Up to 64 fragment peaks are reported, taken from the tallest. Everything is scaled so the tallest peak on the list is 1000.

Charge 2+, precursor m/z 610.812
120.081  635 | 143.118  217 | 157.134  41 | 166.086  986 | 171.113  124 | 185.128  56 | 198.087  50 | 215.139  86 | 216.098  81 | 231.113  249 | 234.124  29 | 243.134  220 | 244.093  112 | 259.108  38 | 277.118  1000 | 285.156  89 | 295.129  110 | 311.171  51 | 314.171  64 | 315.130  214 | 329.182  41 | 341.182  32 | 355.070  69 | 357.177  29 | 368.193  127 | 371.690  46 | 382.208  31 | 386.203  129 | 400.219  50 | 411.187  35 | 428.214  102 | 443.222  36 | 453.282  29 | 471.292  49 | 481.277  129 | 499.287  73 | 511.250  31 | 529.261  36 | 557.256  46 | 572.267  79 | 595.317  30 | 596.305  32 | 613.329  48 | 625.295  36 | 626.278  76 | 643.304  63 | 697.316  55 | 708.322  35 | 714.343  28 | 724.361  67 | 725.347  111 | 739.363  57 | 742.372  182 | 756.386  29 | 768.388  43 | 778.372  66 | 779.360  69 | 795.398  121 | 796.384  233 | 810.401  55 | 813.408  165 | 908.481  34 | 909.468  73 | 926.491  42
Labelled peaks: 166.086 is y1 | 295.129 is y2 | 171.113 is b2 | 285.156 is b3 | 386.203 is b4 | 499.287 is b5 | 613.329 is b6 | 742.372 is b7 | 813.408 is b8 | 926.491 is b9 | 277.118 is y2-H2O | 368.193 is b4-H2O | 481.277 is b5-H2O | 595.317 is b6-H2O | 596.305 is b6-NH3 | 724.361 is b7-H2O | 725.347 is b7-NH3 | 795.398 is b8-H2O | 796.384 is b8-NH3 | 908.481 is b9-H2O | 909.468 is b9-NH3 | 143.118 is a2 | 471.292 is a5 | 157.134 is internal AL-CO | 185.128 is internal AL | 198.087 is internal NT-H2O | 215.139 is internal TL | 216.098 is internal NT | 243.134 is internal LE | 244.093 is internal NE | 311.171 is internal NTL-H2O | 314.171 is internal EAL | 315.130 is internal NEA | 329.182 is internal NTL | 357.177 is internal LNE | 428.214 is internal LNEA | 443.222 is internal NTLN | 120.081 is imm. F
Call: AVNTLNEALEF
Conf.: 0.99
Elemental formula: C54H85N13O19 | Matched intensity: 81% | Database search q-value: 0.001 | Specificity: one end was not made by the enzyme | Residues whose order the peaks leave open: A1-V2

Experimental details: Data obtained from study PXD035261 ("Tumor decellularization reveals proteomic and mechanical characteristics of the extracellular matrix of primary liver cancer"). Origin (species): Homo sapiens. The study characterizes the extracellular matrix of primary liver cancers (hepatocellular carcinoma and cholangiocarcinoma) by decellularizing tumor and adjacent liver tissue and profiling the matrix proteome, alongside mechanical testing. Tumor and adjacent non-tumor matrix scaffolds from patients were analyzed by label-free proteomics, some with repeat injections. Digestion of the proteins employed trypsin. MS/MS on Orbitrap Fusion Lumos, fragmentation by HCD.